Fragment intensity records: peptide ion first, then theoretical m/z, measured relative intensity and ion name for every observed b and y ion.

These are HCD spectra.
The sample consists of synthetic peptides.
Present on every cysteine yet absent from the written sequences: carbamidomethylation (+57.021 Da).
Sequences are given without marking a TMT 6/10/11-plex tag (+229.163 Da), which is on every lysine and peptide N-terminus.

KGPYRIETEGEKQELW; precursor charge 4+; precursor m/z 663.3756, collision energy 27
```
205.097 Th, 584 <y1>
294.218 Th, 65 <b1^2+>
318.181 Th, 363 <y2>
434.936 Th, 65 <b7^3+>
447.224 Th, 26 <y3>
468.619 Th, 26 <b8^3+>
511.633 Th, 169 <b9^3+>
573.654 Th, 156 <b11^3+>
692.740 Th, 221 <b12^3+>
702.424 Th, 26 <b8^2+>
735.426 Th, 246 <b13^3+>
766.945 Th, 65 <b9^2+>
778.440 Th, 999 <b14^3+>
816.135 Th, 843 <b15^3+>
859.978 Th, 65 <b11^2+>
932.540 Th, 26 <y5>
1118.604 Th, 26 <y7>
```

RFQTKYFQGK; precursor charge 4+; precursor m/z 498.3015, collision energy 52
```
193.639 Th, 260 <b1^2+>
376.276 Th, 619 <y1>
386.271 Th, 370 <b1>
433.297 Th, 999 <y2>
533.340 Th, 500 <b2>
560.356 Th, 150 <b5^2+>
561.356 Th, 370 <y3>
661.398 Th, 60 <b3>
708.424 Th, 210 <y4>
762.446 Th, 350 <b4>
871.488 Th, 70 <y5>
```

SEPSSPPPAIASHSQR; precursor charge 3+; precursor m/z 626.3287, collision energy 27
```
175.119 Th, 10 <y1>
264.138 Th, 10 <y4^2+>
307.654 Th, 30 <y5^2+>
343.172 Th, 30 <y6^2+>
390.210 Th, 30 <y3>
399.714 Th, 40 <y7^2+>
446.245 Th, 70 <b2>
483.759 Th, 80 <y9^2+>
527.268 Th, 40 <y4>
532.286 Th, 300 <y10^2+>
580.812 Th, 999 <y11^2+>
614.300 Th, 140 <y5>
624.328 Th, 50 <y12^2+>
630.330 Th, 80 <b4>
685.338 Th, 170 <y6>
716.371 Th, 50 <y14^2+>
717.362 Th, 849 <b5>
798.422 Th, 80 <y7>
814.414 Th, 20 <b6>
869.459 Th, 70 <y8>
966.512 Th, 440 <y9>
1063.564 Th, 310 <y10>
1079.557 Th, 40 <b9>
1160.617 Th, 20 <y11>
```

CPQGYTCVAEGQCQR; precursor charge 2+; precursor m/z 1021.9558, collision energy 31
```
175.119 Th, 100 <y1>
303.178 Th, 50 <y2>
390.201 Th, 999 <b1>
463.208 Th, 40 <y3>
615.312 Th, 160 <b3>
648.288 Th, 300 <y5>
672.334 Th, 120 <b4>
777.331 Th, 90 <y6>
827.359 Th, 270 <y14^2+>
835.397 Th, 110 <b5>
848.368 Th, 120 <y7>
936.445 Th, 40 <b6>
947.436 Th, 90 <y8>
1096.475 Th, 70 <b7>
1107.467 Th, 50 <y9>
1195.544 Th, 90 <b8>
1208.515 Th, 90 <y10>
1395.623 Th, 60 <b10>
1428.599 Th, 70 <y12>
1653.711 Th, 130 <y14>
```